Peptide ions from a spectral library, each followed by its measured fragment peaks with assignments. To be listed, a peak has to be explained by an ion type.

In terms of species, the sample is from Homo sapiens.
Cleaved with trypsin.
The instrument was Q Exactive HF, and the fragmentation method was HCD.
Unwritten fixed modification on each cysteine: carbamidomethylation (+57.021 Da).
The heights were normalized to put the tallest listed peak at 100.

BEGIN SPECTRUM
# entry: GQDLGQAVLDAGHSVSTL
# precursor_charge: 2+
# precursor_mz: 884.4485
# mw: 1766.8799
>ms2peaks
    101.07 <13> [imm. Q]
    110.07 <11> [imm. H]
    169.06 <24> [b2-NH3+]
    186.09 <43> [b2+]
    233.15 <5> [y2+]
    257.12 <12> [int(GQA)]
    284.09 <34> [b3-NH3+]
    299.17 <6> [int(LGQ)]
    301.11 <100> [b3+]
    370.21 <6> [int(LGQA)]
    386.20 <12> [a4+]
    397.17 <6> [b4-NH3+]
    414.20 <17> [b4+]
    643.34 <13> [y6+]
    751.38 <12> [b8-H2O+]
    771.40 <12> [y8+]
    886.43 <20> [y9+]
    999.51 <22> [y10+]
    1098.58 <11> [y11+]
    1169.62 <6> [y12+]
    1354.69 <11> [y14+]
    1355.70 <11> [y14+ isotope]
END SPECTRUM
Confidence: 99%

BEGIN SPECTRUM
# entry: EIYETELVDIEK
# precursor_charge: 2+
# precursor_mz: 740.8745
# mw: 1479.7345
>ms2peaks
    102.06 <7> [a1+]
    129.10 <5> [y1-H2O+]
    130.09 <4> [y1-NH3+]
    136.08 <100> [imm. Y]
    147.11 <11> [y1+]
    201.12 <3> [int(DI-CO)]
    203.10 <5> [int(ET-CO)]
    213.09 <5> [int(ET-H2O)]
    215.14 <91> [a2+]
    225.12 <7> [b2-H2O+]
    229.12 <3> [int(DI)]
    231.10 <8> [int(ET)]
    243.13 <26> [b2+]
    258.14 <8> [y2-H2O+]
    265.12 <17> [int(YE-CO)]
    276.16 <11> [y2+]
    293.11 <29> [int(YE)]
    326.17 <2> [int(TEL-H2O)]
    328.19 <8> [int(LVD)]
    342.13 <2> [int(ETE-H2O)]
    344.18 <7> [int(TEL)]
    358.16 <2> [int(DIE)]
    360.14 <2> [int(ETE)]
    376.15 <7> [int(YET-H2O)]
    388.19 <7> [b3-H2O+]
    389.24 <14> [y3+]
    394.16 <4> [int(YET)]
    406.20 <3> [b3+]
    443.25 <3> [int(TELV)]
    457.23 <5> [int(ELVD)]
    504.27 <26> [y4+]
    603.34 <15> [y5+]
    618.28 <4> [b5-H2O+]
    716.42 <16> [y6+]
    827.45 <2> [y7-H2O+]
    845.46 <11> [y7+]
    946.51 <29> [y8+]
    1057.54 <6> [y9-H2O+]
    1075.55 <11> [y9+]
    1238.61 <10> [y10+]
END SPECTRUM
Confidence: 99%